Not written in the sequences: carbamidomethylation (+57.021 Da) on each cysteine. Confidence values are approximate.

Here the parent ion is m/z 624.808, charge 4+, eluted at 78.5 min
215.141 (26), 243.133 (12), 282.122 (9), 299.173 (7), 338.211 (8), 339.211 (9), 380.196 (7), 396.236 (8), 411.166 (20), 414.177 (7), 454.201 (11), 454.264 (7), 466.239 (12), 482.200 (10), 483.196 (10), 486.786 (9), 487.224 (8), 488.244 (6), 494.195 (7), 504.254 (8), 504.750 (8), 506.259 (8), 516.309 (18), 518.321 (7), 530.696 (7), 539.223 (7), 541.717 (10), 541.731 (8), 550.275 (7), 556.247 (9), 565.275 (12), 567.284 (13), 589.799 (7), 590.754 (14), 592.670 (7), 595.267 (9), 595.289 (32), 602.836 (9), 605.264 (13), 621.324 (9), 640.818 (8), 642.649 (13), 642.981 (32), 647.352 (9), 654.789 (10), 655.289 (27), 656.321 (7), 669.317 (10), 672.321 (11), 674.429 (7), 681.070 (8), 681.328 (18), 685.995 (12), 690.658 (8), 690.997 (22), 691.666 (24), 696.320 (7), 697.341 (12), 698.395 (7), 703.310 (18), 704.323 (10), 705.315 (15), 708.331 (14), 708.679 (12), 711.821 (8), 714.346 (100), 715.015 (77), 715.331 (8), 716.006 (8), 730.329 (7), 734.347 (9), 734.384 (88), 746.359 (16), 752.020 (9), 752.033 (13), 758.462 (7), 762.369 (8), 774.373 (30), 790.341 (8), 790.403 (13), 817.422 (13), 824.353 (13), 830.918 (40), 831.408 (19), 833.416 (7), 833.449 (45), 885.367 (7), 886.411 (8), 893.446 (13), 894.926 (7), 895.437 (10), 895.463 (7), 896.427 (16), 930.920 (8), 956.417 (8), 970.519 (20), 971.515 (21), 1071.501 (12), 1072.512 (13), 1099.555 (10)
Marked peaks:
516.31,y4
647.35,y5 +M
734.38,y6 +S
833.45,y7 +V
970.52,y8 +H
1099.56,y9 +E
550.28,y9 2+
681.33,y11 2+ +DF
894.93,y15 2+
642.65,y16 3+ +H
690.66,y18 3+ +GS
714.35,y19 3+ +A
752.03,y20 3+ +I
243.13,b2 +EL
504.25,b10 2+
672.32,y11-H2O 2+
886.41,y15-NH3 2+
338.21,b3-H2O
215.14,a2
299.17,int. LGQ
414.18,int. FEH
971.52,y8 isotope
Candidate peptides:
1. ELIAGSHELGQDFEHVSMLLDR (very strong)
Modifications: none | Calculated monoisotopic mass: 2495.2115 Da | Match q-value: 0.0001

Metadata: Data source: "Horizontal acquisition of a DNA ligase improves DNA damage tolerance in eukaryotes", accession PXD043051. Biological source: Adineta vaga. Conditions of this sample: material: whole animal soluble protein extract. The protease used was trypsin. Recorded on timsTOF Pro.